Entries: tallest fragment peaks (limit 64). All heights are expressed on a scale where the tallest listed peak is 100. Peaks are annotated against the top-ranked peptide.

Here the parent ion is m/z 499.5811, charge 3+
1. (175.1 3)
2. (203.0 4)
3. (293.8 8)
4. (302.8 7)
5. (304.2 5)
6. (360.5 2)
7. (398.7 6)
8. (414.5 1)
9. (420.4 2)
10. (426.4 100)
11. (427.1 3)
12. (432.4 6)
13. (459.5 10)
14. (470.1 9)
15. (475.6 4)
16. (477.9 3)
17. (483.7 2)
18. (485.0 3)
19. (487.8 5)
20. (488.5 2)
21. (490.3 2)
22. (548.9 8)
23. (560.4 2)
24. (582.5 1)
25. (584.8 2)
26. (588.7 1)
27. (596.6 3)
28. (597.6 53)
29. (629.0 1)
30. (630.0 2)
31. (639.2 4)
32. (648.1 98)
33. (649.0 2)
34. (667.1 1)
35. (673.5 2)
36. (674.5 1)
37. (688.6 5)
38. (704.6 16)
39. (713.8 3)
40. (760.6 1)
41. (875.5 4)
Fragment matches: a2 (175.1); b2 (203.0); y5-H2O 2+ (293.8); y5 2+ (302.8); b3 (304.2); y11-H2O 3+ (426.4); y11 3+ (432.4); y12-H2O 3+ (470.1); y9 2+ (548.9); y10 2+ (597.6); y11 2+ (648.1); y12-H2O 2+ (704.6)
Rank 1: AMTPFTEDEKISK (near certain)
PTMs: none
Monoisotopic mass: 1495.7228 Da
Precursor mass error: -0.9 ppm
Backbone bonds with an ion: 4 of 12
Protein match: Lactate utilization protein B (lutB, O07021)
Protein positions: 428-440
Precursor neutral mass: 1495.721 Da

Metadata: Organism(s): Bacillus subtilis subsp. subtilis str. 168. Experimental condition: strain: 168 trp+; material: cells (intracellular proteins); extract: Arg-C digest; method: LTQ Orbitrap Elite, CID. The technique used to fragment the peptides was CID. Low-resolution MS/MS; allow 0.5 m/z on fragment masses.